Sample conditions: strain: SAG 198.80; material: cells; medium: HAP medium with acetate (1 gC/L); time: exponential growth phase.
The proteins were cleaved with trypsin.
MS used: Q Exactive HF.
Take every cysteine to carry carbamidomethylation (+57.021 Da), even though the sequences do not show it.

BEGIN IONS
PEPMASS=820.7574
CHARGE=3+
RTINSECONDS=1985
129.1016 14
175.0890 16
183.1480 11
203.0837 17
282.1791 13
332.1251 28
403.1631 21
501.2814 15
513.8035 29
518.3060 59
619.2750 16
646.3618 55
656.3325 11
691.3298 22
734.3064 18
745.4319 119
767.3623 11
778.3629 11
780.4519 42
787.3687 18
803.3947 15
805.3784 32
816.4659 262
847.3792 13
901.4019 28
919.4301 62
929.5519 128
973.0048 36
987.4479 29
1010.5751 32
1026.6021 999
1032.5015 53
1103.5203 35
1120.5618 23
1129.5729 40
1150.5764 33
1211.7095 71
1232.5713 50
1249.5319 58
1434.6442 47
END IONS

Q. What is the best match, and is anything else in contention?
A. AMEALNNKDFDGKPLAVQPFVR
Reliability: 99%

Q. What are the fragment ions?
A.
518.3060 y4+
646.3618 y5+
745.4319 y6+
816.4659 y7+
929.5519 y8+
1026.6021 y9+
513.8035 y9++
1211.7095 y11+
973.0048 y17++
1129.5729 y20++
203.0837 b2+
332.1251 b3+
403.1631 b4+
987.4479 b9+
1249.5319 b11+
1434.6442 b13+
501.2814 y4-NH3+
175.0890 a2+
282.1791 PLA internal

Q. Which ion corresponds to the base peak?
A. Assignment for m/z 1026.6021: y9+, i.e. the last 9 residues (PLAVQPFVR), charge 1+.

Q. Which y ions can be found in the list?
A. y4, y5, y6, y7, y8, y9, y11, y17 and y20.

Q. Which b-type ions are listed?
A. b2, b3, b4, b9, b11 and b13.

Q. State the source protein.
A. Polyadenylate-binding protein (PPAR00522_LOCUS1012, A0A7S0UN68, Polytomella parva), residues 185 to 206; number of other genes with the same peptide: 3.